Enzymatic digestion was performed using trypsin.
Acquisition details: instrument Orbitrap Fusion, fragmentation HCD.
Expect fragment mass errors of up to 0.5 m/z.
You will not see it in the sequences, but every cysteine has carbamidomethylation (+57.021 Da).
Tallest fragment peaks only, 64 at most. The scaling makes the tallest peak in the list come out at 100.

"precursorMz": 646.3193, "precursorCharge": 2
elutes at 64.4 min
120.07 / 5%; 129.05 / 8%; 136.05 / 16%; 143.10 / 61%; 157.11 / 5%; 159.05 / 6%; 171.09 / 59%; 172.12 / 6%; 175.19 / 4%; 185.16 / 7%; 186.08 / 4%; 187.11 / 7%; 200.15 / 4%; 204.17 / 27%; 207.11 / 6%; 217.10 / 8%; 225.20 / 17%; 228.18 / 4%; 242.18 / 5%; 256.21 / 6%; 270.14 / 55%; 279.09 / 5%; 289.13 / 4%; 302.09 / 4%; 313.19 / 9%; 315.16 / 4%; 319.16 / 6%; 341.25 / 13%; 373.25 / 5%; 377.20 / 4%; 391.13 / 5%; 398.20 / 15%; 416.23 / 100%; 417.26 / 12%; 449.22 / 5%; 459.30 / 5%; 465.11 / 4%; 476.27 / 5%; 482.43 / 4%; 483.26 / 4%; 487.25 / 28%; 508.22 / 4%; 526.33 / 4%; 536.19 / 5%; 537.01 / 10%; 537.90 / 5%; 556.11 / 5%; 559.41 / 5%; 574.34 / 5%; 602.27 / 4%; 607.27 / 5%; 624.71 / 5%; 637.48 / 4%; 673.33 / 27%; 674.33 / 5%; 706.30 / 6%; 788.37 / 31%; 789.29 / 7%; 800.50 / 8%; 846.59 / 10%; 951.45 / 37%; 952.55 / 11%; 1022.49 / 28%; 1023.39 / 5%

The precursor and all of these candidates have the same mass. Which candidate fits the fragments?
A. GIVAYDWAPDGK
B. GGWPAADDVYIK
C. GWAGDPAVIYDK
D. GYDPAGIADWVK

The peptide is GIVAYDWAPDGK (A).

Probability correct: 99%
Labelled peaks: 129.05 y1-H2O, 136.05 Y immonium, 143.10 a2, 159.05 W immonium, 171.09 b2, 187.11 y2-NH3, 204.17 y2, 242.18 a3, 270.14 b3, 302.09 y3-NH3, 313.19 a4, 319.16 y3, 341.25 b4, 398.20 y4-H2O, 416.23 y4, 417.26 y4+i, 487.25 y5, 673.33 y6, 674.33 y6+i, 788.37 y7, 789.29 y7+i, 951.45 y8, 952.55 y8+i, 1022.49 y9, 1023.39 y9+i